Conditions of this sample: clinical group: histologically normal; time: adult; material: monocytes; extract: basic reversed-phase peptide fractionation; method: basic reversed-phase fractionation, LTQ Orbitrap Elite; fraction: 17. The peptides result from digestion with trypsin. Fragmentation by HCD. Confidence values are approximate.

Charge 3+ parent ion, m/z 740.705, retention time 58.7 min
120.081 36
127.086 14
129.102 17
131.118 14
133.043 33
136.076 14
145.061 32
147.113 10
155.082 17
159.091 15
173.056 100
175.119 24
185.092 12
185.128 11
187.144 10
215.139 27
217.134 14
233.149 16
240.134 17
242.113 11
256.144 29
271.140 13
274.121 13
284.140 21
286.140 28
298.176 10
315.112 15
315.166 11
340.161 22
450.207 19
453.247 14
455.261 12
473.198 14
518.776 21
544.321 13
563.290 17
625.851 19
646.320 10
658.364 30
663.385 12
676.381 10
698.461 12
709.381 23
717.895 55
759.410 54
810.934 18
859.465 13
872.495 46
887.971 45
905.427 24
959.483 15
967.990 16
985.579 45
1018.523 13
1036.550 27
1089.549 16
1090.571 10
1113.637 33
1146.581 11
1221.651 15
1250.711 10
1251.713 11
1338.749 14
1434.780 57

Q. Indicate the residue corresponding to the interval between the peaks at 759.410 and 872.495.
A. Observed difference: 113.085. Matching residue: leucine or isoleucine (L/I). Residue mass: 113.084.

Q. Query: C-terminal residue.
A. Arginine, i.e. R.

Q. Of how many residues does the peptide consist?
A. It contains 18 residues.

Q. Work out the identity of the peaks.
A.
- b1, 173.056
- y12, 1434.780
- y12^2+, 717.895
- y6, 759.410
- y7, 872.495
- y8, 985.579
- y15^2+, 887.971
- y9, 1113.637
- immonium C(cam), 133.043
- a1, 145.061
- y5, 658.364
- int PW-CO, 256.144
- b2, 286.140
- int LT, 215.139
- y1, 175.119
- y12-NH3^2+, 709.381
- int PW, 284.140
- y10^2+, 625.851
- int PSHQ, 450.207
- y13^2+, 810.934
- int PSHQL, 563.290
- int GP, 155.082
- y16^2+, 967.990
- immonium W, 159.091
- int C[+57.0215]GP, 315.112
- int GP-CO, 127.086
- y14^2+, 859.465
- int LC[+57.0215], 274.121
- y4, 544.321
- int PS, 185.092
- int PSHQLL, 676.381
- int LT-CO, 187.144

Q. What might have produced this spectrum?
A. [+43.0058]-ELC[+57.0215]GPWPSHQLLTNQLQR 0.99